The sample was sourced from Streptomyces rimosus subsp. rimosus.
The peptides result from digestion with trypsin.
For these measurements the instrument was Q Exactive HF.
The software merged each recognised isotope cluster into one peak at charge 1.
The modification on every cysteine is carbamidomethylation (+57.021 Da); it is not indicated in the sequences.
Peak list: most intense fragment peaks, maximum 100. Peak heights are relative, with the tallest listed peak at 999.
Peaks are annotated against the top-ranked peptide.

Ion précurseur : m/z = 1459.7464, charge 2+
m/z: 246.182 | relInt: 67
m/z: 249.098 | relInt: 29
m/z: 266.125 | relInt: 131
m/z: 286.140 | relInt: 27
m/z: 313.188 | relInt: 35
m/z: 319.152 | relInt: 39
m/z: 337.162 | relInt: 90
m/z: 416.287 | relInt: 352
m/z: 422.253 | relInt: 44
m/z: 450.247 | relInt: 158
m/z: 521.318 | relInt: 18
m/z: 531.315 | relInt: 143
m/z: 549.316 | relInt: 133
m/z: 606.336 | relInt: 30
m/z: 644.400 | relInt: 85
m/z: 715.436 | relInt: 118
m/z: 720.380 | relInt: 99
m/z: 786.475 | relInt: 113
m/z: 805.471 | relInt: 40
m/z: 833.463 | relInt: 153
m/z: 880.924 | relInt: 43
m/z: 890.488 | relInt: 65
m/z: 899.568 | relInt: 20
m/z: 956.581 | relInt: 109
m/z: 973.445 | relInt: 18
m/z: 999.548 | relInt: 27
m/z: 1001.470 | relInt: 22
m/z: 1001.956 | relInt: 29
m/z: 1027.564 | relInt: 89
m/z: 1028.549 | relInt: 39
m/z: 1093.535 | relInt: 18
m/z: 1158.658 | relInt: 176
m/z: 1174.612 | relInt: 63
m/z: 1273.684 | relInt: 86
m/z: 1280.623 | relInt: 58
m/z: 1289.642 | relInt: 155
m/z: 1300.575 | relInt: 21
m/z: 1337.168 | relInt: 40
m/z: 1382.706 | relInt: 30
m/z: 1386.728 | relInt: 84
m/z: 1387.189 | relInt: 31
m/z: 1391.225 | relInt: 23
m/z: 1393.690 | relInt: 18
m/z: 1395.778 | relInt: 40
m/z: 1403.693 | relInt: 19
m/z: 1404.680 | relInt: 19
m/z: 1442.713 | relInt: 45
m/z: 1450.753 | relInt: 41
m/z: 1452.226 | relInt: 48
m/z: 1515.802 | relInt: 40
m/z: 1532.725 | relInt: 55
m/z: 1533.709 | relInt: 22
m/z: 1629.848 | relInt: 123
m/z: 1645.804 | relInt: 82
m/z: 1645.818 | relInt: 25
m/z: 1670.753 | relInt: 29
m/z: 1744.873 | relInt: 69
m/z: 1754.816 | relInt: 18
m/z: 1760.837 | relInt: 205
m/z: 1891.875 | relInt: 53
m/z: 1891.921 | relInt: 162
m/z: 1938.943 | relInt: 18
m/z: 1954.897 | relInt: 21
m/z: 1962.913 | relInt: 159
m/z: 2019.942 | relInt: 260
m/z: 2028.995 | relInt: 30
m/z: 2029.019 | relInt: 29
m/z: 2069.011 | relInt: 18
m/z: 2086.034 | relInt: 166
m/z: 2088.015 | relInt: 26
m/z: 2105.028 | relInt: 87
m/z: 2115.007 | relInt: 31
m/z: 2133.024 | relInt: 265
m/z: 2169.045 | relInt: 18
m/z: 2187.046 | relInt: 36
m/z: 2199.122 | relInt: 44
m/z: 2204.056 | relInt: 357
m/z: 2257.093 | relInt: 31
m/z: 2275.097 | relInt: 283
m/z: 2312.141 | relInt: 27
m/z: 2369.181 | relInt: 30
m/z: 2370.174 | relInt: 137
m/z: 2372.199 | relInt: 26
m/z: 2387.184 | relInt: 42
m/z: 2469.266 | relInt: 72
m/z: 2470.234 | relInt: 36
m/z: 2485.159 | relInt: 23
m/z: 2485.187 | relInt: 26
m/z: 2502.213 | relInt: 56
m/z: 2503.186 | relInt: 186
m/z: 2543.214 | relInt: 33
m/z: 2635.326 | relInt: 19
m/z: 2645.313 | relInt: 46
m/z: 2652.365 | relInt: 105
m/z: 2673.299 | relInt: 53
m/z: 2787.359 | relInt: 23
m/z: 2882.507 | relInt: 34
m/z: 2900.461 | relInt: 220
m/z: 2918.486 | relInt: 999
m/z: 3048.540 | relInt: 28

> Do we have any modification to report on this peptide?
Nope.

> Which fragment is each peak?
246.182 is y2 | 249.098 is b2-NH3 | 266.125 is b2 | 286.140 is IDG internal | 313.188 is QAI internal | 319.152 is b3-H2O | 337.162 is b3 | 416.287 is y4 | 422.253 is a4 | 450.247 is b4 | 521.318 is a5 | 531.315 is y5 | 549.316 is b5 | 606.336 is b6 | 644.400 is y6 | 715.436 is y7 | 720.380 is b7 | 786.475 is y8 | 805.471 is a8 | 833.463 is b8 | 880.924 is b16++ | 890.488 is b9 | 956.581 is y10 | 973.445 is b18-NH3++ | 1001.470 is b19-H2O++ | 1001.956 is b19-NH3++ | 1093.535 is b21-H2O++ | 1158.658 is y12 | 1174.612 is b11 | 1273.684 is y13 | 1280.623 is b25++ | 1289.642 is b12 | 1337.168 is b26++ | 1382.706 is y27-NH3++ | 1391.225 is y27++ | 1403.693 is b13 | 1450.753 is p-H2O++ | 1515.802 is y15 | 1532.725 is b14 | 1629.848 is y16 | 1645.804 is b15 | 1744.873 is y17 | 1760.837 is b16 | 1891.875 is b17 | 1962.913 is b18 | 2019.942 is b19 | 2028.995 is y19 | 2069.011 is y20-NH3 | 2086.034 is y20 | 2105.028 is a20 | 2115.007 is b20-H2O | 2133.024 is b20 | 2187.046 is b21-NH3 | 2199.122 is y21 | 2204.056 is b21 | 2257.093 is b22-H2O | 2275.097 is b22 | 2370.174 is y23 | 2469.266 is y24 | 2485.187 is b24-H2O | 2503.186 is b24 | 2543.214 is b25-NH3 | 2645.313 is a26 | 2673.299 is b26 | 2918.486 is p

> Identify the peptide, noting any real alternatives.
HQAIVGNIGHFDNEIDMAGLAAIDGIVK
P(correct): 99%

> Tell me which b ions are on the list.
b2, b3, b4, b5, b6, b7, b8, b9, b11, b12, b13, b14, b15, b16, b17, b18, b19, b20, b21, b22, b24, b25 and b26.

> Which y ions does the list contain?
y2, y4, y5, y6, y7, y8, y10, y12, y13, y15, y16, y17, y19, y20, y21, y23, y24 and y27.

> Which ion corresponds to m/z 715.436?
m/z 715.436 represents y7, namely the last 7 residues (AIDGIVK), charge 1+.

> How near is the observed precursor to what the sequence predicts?
Taking 1459.7451 as the calculated m/z, the error equals +0.9 ppm.